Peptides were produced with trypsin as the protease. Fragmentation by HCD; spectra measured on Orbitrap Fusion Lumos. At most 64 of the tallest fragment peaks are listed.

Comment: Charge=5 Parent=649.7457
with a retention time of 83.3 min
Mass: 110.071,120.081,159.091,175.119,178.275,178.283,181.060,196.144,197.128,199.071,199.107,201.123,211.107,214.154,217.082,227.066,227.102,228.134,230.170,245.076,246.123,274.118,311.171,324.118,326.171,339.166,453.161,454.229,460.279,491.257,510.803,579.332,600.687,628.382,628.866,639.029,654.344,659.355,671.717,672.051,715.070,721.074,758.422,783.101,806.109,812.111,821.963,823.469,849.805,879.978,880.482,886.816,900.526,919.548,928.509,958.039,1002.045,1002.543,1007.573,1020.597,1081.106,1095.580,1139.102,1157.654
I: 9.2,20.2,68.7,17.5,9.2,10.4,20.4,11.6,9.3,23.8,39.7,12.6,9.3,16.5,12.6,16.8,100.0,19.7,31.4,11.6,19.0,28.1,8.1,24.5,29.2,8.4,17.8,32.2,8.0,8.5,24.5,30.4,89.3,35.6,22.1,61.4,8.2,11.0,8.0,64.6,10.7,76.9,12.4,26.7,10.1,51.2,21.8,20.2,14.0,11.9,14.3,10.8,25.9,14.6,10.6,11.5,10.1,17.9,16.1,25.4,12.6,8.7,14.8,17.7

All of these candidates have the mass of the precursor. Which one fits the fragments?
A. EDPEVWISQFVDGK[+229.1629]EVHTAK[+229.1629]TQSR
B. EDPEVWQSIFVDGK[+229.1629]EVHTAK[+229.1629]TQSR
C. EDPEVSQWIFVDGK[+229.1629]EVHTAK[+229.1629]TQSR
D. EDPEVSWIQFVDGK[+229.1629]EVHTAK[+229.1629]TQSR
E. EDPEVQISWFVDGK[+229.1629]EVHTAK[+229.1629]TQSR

E
Match counts for b and y ions: 18 for A, 18 for B, 18 for C, 18 for D and 21 for E.

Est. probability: 99%
Fragment assignments: 227.10 int PE, 600.69 y12(3+), 721.07 y15(3+), 159.09 imm. W, 672.05 y14(3+), 639.03 y13(3+), 812.11 y17(3+), 199.11 int PE-CO, 454.23 int PEVQ, 230.17 intact tag, 579.33 y8(2+), 326.17 int PEV, 274.12 int SW, 783.10 y16(3+), 900.53 y12(2+), 1020.60 y7, 324.12 b3-H2O, 510.80 y7(2+), 628.87 y9(2+), 120.08 imm. F, 228.13 int VQ, 246.12 int SW-CO, 453.16 b4-H2O, 1157.65 y8, 175.12 y1, 227.07 b2-H2O, 1007.57 y14(2+), 919.55 y6, 849.81 y18(3+), 201.12 int IS, 217.08 a2, 1081.11 y15(2+), 245.08 b2, 958.04 y13(2+), 659.36 int DGK[+229.1629]E, 110.07 imm. H, 491.26 y4, 654.34 int PEVQIS, 460.28 y6(2+)